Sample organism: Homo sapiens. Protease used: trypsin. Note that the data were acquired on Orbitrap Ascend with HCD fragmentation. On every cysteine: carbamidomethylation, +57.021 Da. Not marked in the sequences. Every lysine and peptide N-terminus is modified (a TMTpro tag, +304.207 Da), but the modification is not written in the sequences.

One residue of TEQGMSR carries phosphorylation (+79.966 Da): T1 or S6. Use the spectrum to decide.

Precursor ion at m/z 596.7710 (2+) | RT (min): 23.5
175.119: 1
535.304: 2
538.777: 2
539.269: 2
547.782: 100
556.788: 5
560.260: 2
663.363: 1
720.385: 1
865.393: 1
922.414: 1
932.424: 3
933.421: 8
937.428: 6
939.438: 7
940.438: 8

The peptide is TEQGMS(+79.97)R; the site is S6. S6 accounts for b2 at 535.304, b3 at 663.363 and b4 at 720.385, which T1 cannot do.

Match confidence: 99%
Assignments:
175.119  y1
535.304  b2
547.782  prec-98^2+
560.260  y5-98
663.363  b3
720.385  b4